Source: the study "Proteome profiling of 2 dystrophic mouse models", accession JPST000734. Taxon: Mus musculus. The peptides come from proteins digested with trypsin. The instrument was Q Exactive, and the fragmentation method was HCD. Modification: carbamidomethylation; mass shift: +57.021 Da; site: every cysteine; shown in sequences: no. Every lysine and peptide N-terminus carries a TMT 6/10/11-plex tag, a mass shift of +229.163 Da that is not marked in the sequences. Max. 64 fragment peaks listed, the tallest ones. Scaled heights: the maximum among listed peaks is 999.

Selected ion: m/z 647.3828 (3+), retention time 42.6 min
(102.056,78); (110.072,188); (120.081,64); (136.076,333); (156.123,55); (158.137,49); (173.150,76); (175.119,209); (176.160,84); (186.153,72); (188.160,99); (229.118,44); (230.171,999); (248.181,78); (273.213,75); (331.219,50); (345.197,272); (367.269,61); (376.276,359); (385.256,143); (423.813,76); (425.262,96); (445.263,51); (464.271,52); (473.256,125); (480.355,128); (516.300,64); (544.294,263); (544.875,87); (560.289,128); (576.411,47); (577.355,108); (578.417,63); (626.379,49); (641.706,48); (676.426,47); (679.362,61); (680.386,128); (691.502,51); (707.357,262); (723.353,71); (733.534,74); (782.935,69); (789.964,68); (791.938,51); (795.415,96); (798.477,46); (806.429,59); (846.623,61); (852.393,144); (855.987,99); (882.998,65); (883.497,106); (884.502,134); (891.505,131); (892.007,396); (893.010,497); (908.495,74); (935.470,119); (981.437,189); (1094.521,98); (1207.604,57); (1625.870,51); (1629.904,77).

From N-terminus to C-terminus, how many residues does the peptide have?
10 amino acid residues.

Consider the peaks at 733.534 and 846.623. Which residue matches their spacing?
A gap of 113.089 fits leucine or isoleucine (L/I), residue mass 113.084.

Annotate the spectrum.
y1 at 376.276 | y2 at 733.534 | y2++ at 367.269 | y3 at 846.623 | y3++ at 423.813 | y4++ at 480.355 | y9++ at 798.477 | b1 at 345.197 | b2 at 473.256 | b6 at 981.437 | b7 at 1094.521 | b8 at 1207.604 | b9++ at 782.935 | y9-NH3++ at 789.964 | a2 at 445.263 | precursor-NH3+++ at 641.706 | imm E at 102.056 | imm Y at 136.076 | whole tag at 230.171

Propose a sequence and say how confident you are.
DQYN(deam)ETLLKK
Match probability: 90%

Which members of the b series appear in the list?
b1, b2, b6, b7, b8 and b9.

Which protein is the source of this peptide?
Exocyst complex component 6 (Exoc6, Q8R313), residues 420 to 429.